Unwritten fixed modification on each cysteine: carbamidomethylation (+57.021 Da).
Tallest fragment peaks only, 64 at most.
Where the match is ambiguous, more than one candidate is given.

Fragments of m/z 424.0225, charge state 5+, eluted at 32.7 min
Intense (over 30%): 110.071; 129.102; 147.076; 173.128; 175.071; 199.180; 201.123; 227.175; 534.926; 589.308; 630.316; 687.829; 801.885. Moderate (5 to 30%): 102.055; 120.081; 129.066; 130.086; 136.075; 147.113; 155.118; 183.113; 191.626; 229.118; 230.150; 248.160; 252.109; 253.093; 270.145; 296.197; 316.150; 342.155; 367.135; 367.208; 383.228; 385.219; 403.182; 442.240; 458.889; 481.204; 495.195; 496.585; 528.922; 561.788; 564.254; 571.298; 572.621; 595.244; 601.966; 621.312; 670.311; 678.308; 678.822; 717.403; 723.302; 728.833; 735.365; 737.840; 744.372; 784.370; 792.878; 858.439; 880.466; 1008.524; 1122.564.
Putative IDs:
#1 LLSSLDIDHNQYKFGHTK - 99%
Modified residues: none
Matched intensity: 87%
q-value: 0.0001
Order not fixed by the main ion series: none
Annotated peaks: Imm-H 110.071, Imm-F 120.081, y1-H2O 129.102, y1-NH3 130.086, Imm-Y 136.075, internal SS-CO 147.076, y1 147.113, internal LS-CO 173.128, internal SS 175.071, internal LS-H2O 183.113, a2 199.180, internal LS 201.123, b2 227.175, internal LD 229.118, y2-H2O 230.150, y2 248.160, internal HN 252.109, internal DH 253.093, b3-H2O 296.197, internal SLD 316.150, internal FGH 342.155, internal DHN 367.135, y3-H2O 367.208, b4-H2O 383.228, y3 385.219, internal SSLD 403.182, y4 442.240, y11(3+) 458.889, internal DIDH 481.204, internal DHNQ 495.195, y12(3+) 496.585, y13(3+) 534.926, y9(2+) 561.788, y5-H2O 571.298, y14(3+) 572.621, y5 589.308, y10-H2O(2+) 621.312, y10(2+) 630.316, y11-H2O(2+) 678.822, y11(2+) 687.829, y6 717.403, y12-H2O(2+) 735.365, y12(2+) 744.372, y13-H2O(2+) 792.878, y13(2+) 801.885, y7 880.466, y8 1008.524, y9 1122.564

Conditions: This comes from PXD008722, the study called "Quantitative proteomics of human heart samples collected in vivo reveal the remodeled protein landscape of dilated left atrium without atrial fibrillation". Source organism: Homo sapiens. The sample: material: right atrium biopsy; clinical group: mitral valve regurgitation; fraction: 5. The proteins were cleaved with trypsin. MS/MS on Q Exactive, fragmentation by HCD.